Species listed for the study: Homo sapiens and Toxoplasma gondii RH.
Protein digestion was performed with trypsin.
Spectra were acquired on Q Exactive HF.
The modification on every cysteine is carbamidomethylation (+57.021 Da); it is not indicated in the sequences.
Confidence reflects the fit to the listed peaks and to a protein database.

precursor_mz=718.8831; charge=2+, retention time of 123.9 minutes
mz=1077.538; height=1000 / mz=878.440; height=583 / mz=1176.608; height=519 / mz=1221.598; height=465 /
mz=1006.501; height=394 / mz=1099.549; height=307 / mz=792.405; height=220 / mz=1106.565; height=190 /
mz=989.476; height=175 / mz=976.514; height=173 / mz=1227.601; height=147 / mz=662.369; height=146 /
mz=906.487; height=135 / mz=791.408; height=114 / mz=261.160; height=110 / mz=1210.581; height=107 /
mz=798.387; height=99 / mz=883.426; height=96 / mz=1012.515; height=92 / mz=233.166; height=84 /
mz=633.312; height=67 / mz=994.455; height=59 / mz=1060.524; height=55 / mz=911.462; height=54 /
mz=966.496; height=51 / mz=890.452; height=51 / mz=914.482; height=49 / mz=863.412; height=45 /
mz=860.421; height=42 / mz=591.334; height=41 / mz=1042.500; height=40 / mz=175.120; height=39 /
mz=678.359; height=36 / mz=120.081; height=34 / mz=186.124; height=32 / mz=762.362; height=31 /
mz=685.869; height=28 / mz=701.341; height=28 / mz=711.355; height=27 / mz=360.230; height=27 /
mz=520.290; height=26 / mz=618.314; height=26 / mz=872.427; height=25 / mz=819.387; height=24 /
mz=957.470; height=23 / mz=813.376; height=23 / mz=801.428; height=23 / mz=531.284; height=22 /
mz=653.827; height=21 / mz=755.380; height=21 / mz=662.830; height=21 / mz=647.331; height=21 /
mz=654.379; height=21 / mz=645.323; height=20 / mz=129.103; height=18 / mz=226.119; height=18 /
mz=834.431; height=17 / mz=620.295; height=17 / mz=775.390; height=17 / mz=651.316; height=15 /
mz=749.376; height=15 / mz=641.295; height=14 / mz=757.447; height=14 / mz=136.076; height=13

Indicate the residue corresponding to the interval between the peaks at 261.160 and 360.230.
A residue mass of 99.068, that of valine (V), matches the observed gap of 99.070.

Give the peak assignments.
120.081 Imm-F | 175.120 y(1)+ | 233.166 a(2)+ | 261.160 b(2)+ | 360.230 b(3)+ | 520.290 y(4)+ | 591.334 y(5)+ | 662.369 y(6)+ | 775.390 b(7)+ | 791.408 y(7)+ | 860.421 y(8)-H2O+ | 878.440 y(8)+ | 989.476 y(9)-NH3+ | 1006.501 y(9)+ | 1060.524 y(10)-NH3+ | 1077.538 y(10)+ | 1176.608 y(11)+

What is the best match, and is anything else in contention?
FLVAQSEAATIMR, probability 99%
Likely interfering peptide: IPQSTLSEFYPR (2+), giving 911.462 y(7)+ | 1012.515 y(8)+ | 1099.549 y(9)+ | 1227.601 y(10)+